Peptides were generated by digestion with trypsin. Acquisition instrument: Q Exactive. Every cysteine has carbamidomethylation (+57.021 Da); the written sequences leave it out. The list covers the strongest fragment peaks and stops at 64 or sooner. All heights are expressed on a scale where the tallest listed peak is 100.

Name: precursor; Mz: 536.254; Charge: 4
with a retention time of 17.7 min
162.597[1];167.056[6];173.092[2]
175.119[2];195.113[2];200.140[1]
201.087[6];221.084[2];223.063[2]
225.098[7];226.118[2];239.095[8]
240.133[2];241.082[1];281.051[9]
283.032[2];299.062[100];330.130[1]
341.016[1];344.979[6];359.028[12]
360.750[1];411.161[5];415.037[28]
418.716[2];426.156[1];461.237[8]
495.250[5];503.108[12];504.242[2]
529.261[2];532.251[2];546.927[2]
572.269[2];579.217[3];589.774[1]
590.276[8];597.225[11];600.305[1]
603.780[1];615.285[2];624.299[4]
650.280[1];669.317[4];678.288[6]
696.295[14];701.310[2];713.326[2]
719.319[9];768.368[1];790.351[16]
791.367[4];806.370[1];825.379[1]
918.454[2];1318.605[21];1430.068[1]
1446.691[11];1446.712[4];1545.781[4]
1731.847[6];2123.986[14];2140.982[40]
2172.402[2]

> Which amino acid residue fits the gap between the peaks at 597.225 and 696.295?
That is a gap of 99.070, so it matches valine (V) (residue mass 99.068).

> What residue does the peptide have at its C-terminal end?
K, that is, lysine.

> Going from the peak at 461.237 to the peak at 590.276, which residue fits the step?
Here the gap is 129.039, a match for glutamate (E) with its residue mass of 129.043.

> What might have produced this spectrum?
HSADGEVKAEEAKAEEGGAEK (very high)

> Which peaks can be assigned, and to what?
461.237: y5
590.276: y6
719.319: y7
790.351: y8
918.454: y9
495.250: y10^2
624.299: y12^2
1318.605: y13
1446.712: y14
1545.781: y15
1731.847: y17
225.098: b2
411.161: b4
597.225: b6
696.295: b7
572.269: y6-H2O
701.310: y7-H2O
615.285: y12-H2O^2
579.217: b6-H2O
678.288: b7-H2O
806.370: b8-H2O
603.780: b12-H2O^2
330.130: int AEE